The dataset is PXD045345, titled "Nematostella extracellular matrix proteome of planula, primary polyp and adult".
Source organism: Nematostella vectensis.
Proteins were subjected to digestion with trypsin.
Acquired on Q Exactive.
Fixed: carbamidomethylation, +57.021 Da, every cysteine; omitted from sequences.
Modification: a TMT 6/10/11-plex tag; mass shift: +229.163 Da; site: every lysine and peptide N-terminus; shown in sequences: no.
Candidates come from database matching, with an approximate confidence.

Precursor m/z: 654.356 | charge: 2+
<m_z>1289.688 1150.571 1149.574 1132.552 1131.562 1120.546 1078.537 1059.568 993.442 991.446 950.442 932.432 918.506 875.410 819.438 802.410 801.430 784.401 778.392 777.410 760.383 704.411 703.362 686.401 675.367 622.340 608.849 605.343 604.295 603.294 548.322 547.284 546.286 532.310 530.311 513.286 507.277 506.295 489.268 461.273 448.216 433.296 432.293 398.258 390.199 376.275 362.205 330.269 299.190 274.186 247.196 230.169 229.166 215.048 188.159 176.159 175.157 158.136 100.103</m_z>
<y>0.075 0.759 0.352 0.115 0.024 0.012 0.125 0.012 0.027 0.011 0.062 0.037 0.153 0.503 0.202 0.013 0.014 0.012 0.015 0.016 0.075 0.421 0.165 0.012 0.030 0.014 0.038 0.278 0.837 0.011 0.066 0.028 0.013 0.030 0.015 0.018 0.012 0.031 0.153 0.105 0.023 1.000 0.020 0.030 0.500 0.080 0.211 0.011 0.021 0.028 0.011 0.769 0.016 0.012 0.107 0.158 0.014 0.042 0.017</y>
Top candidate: CVDVGDGK, probability 0.99
Formula: C49[13C]8H96N12[15N]2O18S
Calculated mass: 1306.6957 Da
Explained intensity: 71%
Backbone bonds with an ion: 7 of 7
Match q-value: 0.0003
Protein: Calponin-homology (CH) domain-containing protein (NEMVEDRAFT_v1g239614, A7RNL3)
Species: Nematostella vectensis
Measured neutral mass: 1306.697 Da
Order taken from the database: none
Ion assignments: 376.275 is y1 +K; 433.296 is y2 +G; 548.322 is y3 +D; 605.343 is y4 +G; 704.411 is y5 +V; 819.438 is y6 +D; 918.506 is y7 +V; 390.199 is b1 +C; 489.268 is b2 +V; 604.295 is b3 +D; 703.362 is b4 +V; 760.383 is b5 +G; 875.410 is b6 +D; 932.432 is b7 +G; 530.311 is y3-H2O; 686.401 is y5-H2O; 801.430 is y6-H2O; 802.410 is y6-NH3; 362.205 is a1; 461.273 is a2; 675.367 is a4; 230.169 is intact tag